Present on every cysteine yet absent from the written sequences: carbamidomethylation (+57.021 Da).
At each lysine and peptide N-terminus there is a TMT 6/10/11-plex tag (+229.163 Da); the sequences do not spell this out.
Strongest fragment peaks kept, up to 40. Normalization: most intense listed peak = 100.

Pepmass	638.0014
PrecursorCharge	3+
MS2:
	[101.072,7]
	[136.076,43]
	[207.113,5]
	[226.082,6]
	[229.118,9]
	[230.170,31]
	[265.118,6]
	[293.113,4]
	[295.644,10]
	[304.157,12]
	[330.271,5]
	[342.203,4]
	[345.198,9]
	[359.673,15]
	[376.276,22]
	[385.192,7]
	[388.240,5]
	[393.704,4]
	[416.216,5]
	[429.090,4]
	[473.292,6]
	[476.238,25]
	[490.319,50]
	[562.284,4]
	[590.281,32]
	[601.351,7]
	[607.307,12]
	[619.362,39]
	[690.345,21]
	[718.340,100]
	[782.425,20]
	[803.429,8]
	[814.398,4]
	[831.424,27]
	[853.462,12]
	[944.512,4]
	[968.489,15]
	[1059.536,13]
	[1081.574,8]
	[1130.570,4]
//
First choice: DMNQILDAYENK (99%)
Calculated mass: 1910.9814 Da | Error: +0.5 ppm | Intensity explained: 85% | Cleavages seen: 11 of 11 | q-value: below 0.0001 | Measured neutral mass: 1910.982 Da | Residues the ladder does not order: none
Fragment ions: 101.072 Imm-Q | 136.076 Imm-Y | 229.118 LD internal | 230.170 whole tag | 265.118 YE-CO internal | 293.113 YE internal | 342.203 ILD internal | 345.198 b1 | 376.276 y1 | 473.292 y2-NH3 | 476.238 b2 | 490.319 y2 | 562.284 a3 | 590.281 b3 | 601.351 y3-H2O | 619.362 y3 | 690.345 a4 | 718.340 b4 | 782.425 y4 | 803.429 a5 | 814.398 b5-NH3 | 831.424 b5 | 853.462 y5 | 944.512 b6 | 968.489 y6 | 1059.536 b7 | 1081.574 y7 | 1130.570 b8

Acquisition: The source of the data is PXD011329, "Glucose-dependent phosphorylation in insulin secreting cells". Sample species: Rattus norvegicus. Recorded for this sample: strain: INS-1E; material: cell lysate; medium: Krebs-Ringer bicarbonate HEPES buffer; multiplexed conditions: high glucose 16.7 mM and low glucose 2.5 mM at 5, 30 and 60 min. Protease: trypsin. The mass spectrometer was LTQ Orbitrap Elite.